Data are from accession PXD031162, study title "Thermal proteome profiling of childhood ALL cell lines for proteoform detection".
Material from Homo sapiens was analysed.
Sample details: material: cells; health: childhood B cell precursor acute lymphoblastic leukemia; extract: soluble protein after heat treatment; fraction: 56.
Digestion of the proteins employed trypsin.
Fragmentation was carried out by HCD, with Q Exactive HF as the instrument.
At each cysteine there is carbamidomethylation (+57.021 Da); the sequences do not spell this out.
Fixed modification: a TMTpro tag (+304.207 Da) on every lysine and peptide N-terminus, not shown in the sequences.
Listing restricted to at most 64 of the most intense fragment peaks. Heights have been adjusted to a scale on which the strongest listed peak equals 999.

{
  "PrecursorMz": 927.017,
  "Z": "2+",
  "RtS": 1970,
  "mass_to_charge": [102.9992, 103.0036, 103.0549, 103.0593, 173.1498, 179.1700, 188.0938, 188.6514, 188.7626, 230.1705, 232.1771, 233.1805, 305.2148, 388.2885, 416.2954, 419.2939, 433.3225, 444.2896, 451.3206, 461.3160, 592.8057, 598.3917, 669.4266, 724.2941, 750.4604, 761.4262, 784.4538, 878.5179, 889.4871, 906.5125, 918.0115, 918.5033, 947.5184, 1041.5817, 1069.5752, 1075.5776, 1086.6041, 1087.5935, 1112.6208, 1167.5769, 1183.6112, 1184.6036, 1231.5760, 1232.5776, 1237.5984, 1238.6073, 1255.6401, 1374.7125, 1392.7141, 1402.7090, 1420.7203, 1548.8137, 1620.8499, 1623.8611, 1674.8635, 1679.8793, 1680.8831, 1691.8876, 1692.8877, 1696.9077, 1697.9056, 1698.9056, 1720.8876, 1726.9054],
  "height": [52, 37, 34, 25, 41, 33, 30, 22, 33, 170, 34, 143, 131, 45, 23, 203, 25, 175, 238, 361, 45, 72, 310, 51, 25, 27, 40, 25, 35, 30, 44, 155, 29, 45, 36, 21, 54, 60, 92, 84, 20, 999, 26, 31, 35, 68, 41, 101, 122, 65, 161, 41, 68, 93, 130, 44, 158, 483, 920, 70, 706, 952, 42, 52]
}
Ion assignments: 451.3206 y1 +K; 598.3917 y2 +F; 669.4266 y3 +A; 784.4538 y4 +D; 947.5184 y5 +Y; 1075.5776 y7 +GA; 1392.7141 y10 +PGY; 461.3160 b1 +R; 906.5125 b6; 1069.5752 b7 +Y; 1184.6036 b8 +D; 592.8057 b8++; 1255.6401 b9 +A; 1402.7090 b10 +F; 1374.7125 y10-H2O; 761.4262 b4-NH3; 889.4871 b6-NH3; 1167.5769 b8-NH3; 1238.6073 b9-NH3; 433.3225 a1; 878.5179 a6; 1041.5817 a7; 918.0115 p-H2O++; 918.5033 p-NH3++; 305.2148 intact tag
Peptide candidates:
1) RPGYGAYDAFK: firm, 99%
Formula: C74[13C]14H131N17[15N]4O22
Bond coverage: 7 of 10
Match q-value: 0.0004
Source protein: Eukaryotic translation initiation factor 2 subunit 1 (EIF2S1, P05198)
Residues: 144-154
Residues the ladder does not order: P2-Y4, G5-A6